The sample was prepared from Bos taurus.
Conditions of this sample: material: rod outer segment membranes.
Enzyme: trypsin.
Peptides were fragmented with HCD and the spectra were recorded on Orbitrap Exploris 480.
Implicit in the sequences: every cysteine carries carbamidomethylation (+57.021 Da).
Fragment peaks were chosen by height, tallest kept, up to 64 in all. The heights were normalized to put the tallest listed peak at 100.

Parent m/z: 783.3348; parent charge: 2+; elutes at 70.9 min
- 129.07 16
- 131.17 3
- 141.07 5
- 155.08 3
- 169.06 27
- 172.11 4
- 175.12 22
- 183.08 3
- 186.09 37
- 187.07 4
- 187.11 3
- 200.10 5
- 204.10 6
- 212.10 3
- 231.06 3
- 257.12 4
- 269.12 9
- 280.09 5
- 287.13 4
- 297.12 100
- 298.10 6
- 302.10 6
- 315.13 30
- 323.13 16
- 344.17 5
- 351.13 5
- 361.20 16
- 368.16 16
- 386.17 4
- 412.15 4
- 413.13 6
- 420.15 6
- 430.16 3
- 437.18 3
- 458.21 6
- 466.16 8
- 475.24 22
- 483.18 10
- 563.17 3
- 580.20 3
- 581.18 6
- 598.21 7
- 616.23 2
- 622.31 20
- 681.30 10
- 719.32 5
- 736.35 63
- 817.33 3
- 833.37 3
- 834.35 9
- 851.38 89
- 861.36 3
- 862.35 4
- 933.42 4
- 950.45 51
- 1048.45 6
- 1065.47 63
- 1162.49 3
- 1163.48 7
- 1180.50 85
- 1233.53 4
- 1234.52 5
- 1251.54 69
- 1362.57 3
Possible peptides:
#1 EGQADDVDNFNWR	0.99
Modifications: none
Formula: C66H92N20O25
Precursor error: +0.5 ppm
Intensity explained: 87%
Backbone bonds with an ion: 11 of 12
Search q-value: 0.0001
From protein: Retinal-specific phospholipid-transporting ATPase ABCA4 (ABCA4, F1MWM0)
Species: Bos taurus
Observed mass: 1564.655 Da
Order not fixed by the main ion series: E1-G2
Fragment annotation:
- 129.07 16 "?"
- 131.17 3 "?"
- 141.07 5 "?"
- 155.08 3 "?"
- 169.06 27 "b2-H2O"
- 172.11 4 "QA-CO internal"
- 175.12 22 "y1"
- 183.08 3 "?"
- 186.09 37 "GQ internal"
- 187.07 4 "b2"
- 187.11 3 "?"
- 200.10 5 "QA internal"
- 204.10 6 "?"
- 212.10 3 "?"
- 231.06 3 "DD internal"
- 257.12 4 "GQA internal"
- 269.12 9 "?"
- 280.09 5 "?"
- 287.13 4 "a3"
- 297.12 100 "b3-H2O"
- 298.10 6 "b3-NH3"
- 302.10 6 "ADD internal"
- 315.13 30 "b3"
- 323.13 16 "?"
- 344.17 5 "y2-NH3"
- 351.13 5 "?"
- 361.20 16 "y2"
- 368.16 16 "b4-H2O"
- 386.17 4 "b4"
- 412.15 4 "?"
- 413.13 6 "?"
- 420.15 6 "?"
- 430.16 3 "QADD internal"
- 437.18 3 "?"
- 458.21 6 "y3-NH3"
- 466.16 8 "?"
- 475.24 22 "y3"
- 483.18 10 "b5-H2O"
- 563.17 3 "?"
- 580.20 3 "?"
- 581.18 6 "?"
- 598.21 7 "b6-H2O"
- 616.23 2 "b6"
- 622.31 20 "y4"
- 681.30 10 "y11-H2O++"
- 719.32 5 "y5-NH3"
- 736.35 63 "y5"
- 817.33 3 "?"
- 833.37 3 "y6-H2O"
- 834.35 9 "y6-NH3"
- 851.38 89 "y6"
- 861.36 3 "?"
- 862.35 4 "?"
- 933.42 4 "y7-NH3"
- 950.45 51 "y7"
- 1048.45 6 "y8-NH3"
- 1065.47 63 "y8"
- 1162.49 3 "y9-H2O"
- 1163.48 7 "y9-NH3"
- 1180.50 85 "y9"
- 1233.53 4 "y10-H2O"
- 1234.52 5 "y10-NH3"
- 1251.54 69 "y10"
- 1362.57 3 "y11-NH3"